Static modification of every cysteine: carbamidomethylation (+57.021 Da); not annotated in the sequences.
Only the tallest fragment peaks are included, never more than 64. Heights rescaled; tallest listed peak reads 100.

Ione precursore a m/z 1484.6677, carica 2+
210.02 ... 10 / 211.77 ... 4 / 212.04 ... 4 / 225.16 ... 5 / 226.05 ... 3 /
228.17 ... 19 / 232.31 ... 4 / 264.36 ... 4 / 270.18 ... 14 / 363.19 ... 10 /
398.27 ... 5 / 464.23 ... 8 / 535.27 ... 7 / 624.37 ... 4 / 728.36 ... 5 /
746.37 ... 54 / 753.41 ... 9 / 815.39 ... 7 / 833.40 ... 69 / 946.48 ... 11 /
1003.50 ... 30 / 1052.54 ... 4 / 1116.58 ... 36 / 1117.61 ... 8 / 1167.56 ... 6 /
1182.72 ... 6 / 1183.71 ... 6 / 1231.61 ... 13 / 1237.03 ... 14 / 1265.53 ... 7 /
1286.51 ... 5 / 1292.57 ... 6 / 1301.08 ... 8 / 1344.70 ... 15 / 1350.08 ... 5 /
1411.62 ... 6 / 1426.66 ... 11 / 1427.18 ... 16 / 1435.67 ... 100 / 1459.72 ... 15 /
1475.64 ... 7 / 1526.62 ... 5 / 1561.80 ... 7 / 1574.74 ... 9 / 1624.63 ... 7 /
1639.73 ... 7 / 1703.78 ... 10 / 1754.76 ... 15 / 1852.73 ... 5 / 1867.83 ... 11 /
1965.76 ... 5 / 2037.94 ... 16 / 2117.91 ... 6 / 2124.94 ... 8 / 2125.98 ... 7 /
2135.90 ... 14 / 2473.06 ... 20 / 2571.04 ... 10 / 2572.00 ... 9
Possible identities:
  GIVKPEESET[Phospho]DEDDLDLGISPNATSEK: 50%
  GIVKPEES[Phospho]ETDEDDLDLGISPNATSEK: 45%
Source protein: Transcription termination factor MTERF9, chloroplastic (MTERF9, Q9FM80) | Position in protein: 122-148 | Protein's organism: Arabidopsis thaliana | Precursor neutral mass: 2967.321 Da
Marked peaks for the first candidate:
210.02 ... 10 none / 211.77 ... 4 none / 212.04 ... 4 none / 225.16 ... 5 none / 226.05 ... 3 none /
228.17 ... 19 internal VK / 232.31 ... 4 none / 264.36 ... 4 none / 270.18 ... 14 b3 / 363.19 ... 10 y3 /
398.27 ... 5 b4 / 464.23 ... 8 y4 / 535.27 ... 7 y5 / 624.37 ... 4 b6 / 728.36 ... 5 y7-H2O /
746.37 ... 54 y7 / 753.41 ... 9 b7 / 815.39 ... 7 y8-H2O / 833.40 ... 69 y8 / 946.48 ... 11 y9 /
1003.50 ... 30 y10 / 1052.54 ... 4 none / 1116.58 ... 36 y11 / 1117.61 ... 8 none / 1167.56 ... 6 b11-H3PO4 /
1182.72 ... 6 none / 1183.71 ... 6 none / 1231.61 ... 13 y12 / 1237.03 ... 14 y23-H3PO4 2+ / 1265.53 ... 7 b11 /
1286.51 ... 5 none / 1292.57 ... 6 none / 1301.08 ... 8 y24-H3PO4 2+ / 1344.70 ... 15 y13 / 1350.08 ... 5 y24 2+ /
1411.62 ... 6 b26 2+ / 1426.66 ... 11 none / 1427.18 ... 16 none / 1435.67 ... 100 precursor-H3PO4 2+ / 1459.72 ... 15 y14 /
1475.64 ... 7 precursor-H2O 2+ / 1526.62 ... 5 b14-H3PO4 / 1561.80 ... 7 none / 1574.74 ... 9 y15 / 1624.63 ... 7 b14 /
1639.73 ... 7 b15-H3PO4 / 1703.78 ... 10 y16 / 1754.76 ... 15 b16-H3PO4 / 1852.73 ... 5 b16 / 1867.83 ... 11 b17-H3PO4 /
1965.76 ... 5 none / 2037.94 ... 16 b19-H3PO4 / 2117.91 ... 6 b19-H2O / 2124.94 ... 8 b20-H3PO4 / 2125.98 ... 7 none /
2135.90 ... 14 b19 / 2473.06 ... 20 y23-H3PO4 / 2571.04 ... 10 y23 / 2572.00 ... 9 y23 13C

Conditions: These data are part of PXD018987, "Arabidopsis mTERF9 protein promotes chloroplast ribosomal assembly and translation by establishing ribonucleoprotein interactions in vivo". This one is from Arabidopsis thaliana. The instrument in this experiment was Q Exactive.